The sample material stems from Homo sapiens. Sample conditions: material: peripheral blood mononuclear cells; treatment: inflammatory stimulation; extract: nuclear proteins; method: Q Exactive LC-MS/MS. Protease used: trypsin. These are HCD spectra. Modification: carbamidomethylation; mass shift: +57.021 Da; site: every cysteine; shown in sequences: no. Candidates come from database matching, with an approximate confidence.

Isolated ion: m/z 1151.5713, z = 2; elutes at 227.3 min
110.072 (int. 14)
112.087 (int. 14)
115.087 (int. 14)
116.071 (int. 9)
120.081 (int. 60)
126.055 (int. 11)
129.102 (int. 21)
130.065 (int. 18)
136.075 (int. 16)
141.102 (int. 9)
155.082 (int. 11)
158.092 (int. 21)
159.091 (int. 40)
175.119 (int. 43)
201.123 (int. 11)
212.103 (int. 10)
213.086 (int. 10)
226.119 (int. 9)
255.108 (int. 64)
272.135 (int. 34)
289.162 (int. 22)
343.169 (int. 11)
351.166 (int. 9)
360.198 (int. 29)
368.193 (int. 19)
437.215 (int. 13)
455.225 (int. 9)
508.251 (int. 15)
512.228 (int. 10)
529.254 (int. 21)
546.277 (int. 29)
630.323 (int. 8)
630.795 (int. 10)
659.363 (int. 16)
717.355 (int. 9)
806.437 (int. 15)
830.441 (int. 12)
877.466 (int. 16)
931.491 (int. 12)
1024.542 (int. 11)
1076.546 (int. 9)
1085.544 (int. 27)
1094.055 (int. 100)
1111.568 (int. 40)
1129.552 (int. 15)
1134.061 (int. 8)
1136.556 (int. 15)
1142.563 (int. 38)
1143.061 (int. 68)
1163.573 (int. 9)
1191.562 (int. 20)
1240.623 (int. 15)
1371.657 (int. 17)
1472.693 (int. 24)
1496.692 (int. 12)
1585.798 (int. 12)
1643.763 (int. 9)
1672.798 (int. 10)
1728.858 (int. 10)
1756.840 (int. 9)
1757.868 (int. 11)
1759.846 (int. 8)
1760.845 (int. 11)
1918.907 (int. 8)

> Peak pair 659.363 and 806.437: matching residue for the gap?
A difference of 147.074 is observed; it matches phenylalanine (F), residue mass 147.068.

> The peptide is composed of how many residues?
21 residues in total.

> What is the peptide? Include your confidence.
DRLSASSLTMESFAFLWAGGR (confidence 99%)

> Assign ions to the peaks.
  112.087 imm. R-NH3
  120.081 imm. F
  158.092 y(1)-NH3
  159.091 imm. W
  175.119 y(1)
  201.123 int(LS)
  255.108 b(2)-NH3
  272.135 b(2)
  289.162 y(3)
  343.169 y(4)-NH3
  360.198 y(4)
  368.193 b(3)-NH3
  455.225 b(4)-NH3
  529.254 y(5)-NH3
  546.277 y(5)
  630.323 b(6)
  630.795 b(12)-H2O(2+)
  659.363 y(6)
  717.355 b(7)
  806.437 y(7)
  830.441 b(8)
  877.466 y(8)
  931.491 b(9)
  1024.542 y(9)
  1085.544 y(20)-NH3(2+)
  1094.055 y(20)(2+)
  1111.568 y(10)
  1142.563 precursor-H2O(2+)
  1143.061 precursor-NH3(2+)
  1163.573 a(11)
  1191.562 b(11)
  1240.623 y(11)
  1371.657 y(12)
  1472.693 y(13)
  1496.692 b(14)
  1585.798 y(14)
  1643.763 b(15)
  1672.798 y(15)
  1728.858 a(16)
  1756.840 b(16)
  1759.846 y(16)
  1760.845 y(16)+i

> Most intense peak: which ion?
At m/z 1094.055 the ion is y(20)(2+), which denotes the last 20 residues (RLSASSLTMESFAFLWAGGR), charge 2+.

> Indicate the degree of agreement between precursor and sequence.
That is an error of +3.0 ppm, since the calculated m/z is 1151.5679.

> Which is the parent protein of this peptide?
Heterogeneous nuclear ribonucleoprotein U (HNRNPU, Q00839), residues 304 to 324.

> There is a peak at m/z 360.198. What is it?
You are looking at y(4) at m/z 360.198, which corresponds to the last 4 residues (AGGR), charge 1+.